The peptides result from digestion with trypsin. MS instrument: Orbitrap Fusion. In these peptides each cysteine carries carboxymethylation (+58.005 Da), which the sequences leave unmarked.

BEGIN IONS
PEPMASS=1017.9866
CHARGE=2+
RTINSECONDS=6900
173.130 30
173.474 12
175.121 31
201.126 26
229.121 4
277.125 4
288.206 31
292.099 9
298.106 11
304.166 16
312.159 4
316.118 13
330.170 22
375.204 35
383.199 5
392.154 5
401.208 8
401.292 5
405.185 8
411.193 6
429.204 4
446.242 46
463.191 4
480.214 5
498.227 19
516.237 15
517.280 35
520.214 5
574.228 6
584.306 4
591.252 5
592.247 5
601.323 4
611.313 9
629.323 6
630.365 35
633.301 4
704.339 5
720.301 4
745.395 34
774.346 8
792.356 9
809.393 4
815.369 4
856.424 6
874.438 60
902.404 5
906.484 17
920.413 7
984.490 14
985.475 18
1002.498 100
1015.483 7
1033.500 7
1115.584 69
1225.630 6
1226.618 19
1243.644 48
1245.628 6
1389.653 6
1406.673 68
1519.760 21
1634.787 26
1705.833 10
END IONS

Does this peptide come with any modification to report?
Yes - dioxidation on M7.

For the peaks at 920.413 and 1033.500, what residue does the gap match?
The gap amounts to 113.087; the matching residue is leucine or isoleucine (L/I) at residue mass 113.084.

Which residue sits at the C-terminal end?
R, arginine.

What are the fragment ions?
1002.50 y9, 1115.58 y10, 1406.67 y12, 874.44 y8, 1243.64 y11, 446.24 y4, 517.28 y5, 375.20 y3, 630.37 y6, 745.40 y7, 175.12 y1, 173.13 a2, 201.13 b2, 1634.79 y14, 330.17 b3, 1519.76 y13, 1226.62 y11-NH3, 498.23 b5-H2O, 985.48 y9-NH3, 304.17 y2, 516.24 b5, 984.49 y9-H2O, 316.12 internal EAD, 298.11 internal EAD-H2O, 1705.83 y15, 792.36 b7, 292.10 internal M(+31.99)Q, 611.31 b6-H2O, 401.21 b4, 774.35 b7-H2O, 405.19 internal LM(+31.99)Q, 1015.48 b9-H2O, 920.41 b8, 1033.50 b9, 1225.63 y11-H2O, 1389.65 y12-NH3, 856.42 y8-H2O, 629.32 b6, 383.20 b4-H2O, 392.15 internal DLM(+31.99), 902.40 b8-H2O, 520.21 internal DLM(+31.99)Q, 463.19 internal ADLM(+31.99), 312.16 b3-H2O, 277.13 internal LM(+31.99), 601.32 a6, 809.39 y14-NH3++, 429.20 internal LEAD, 229.12 internal DL

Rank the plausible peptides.
SLEADLM(+31.99)QLQEDLAAAER
Confidence in the match: very likely

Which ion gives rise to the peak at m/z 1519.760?
It is y13 at m/z 1519.760: the last 13 residues (LMQLQEDLAAAER), charge 1+.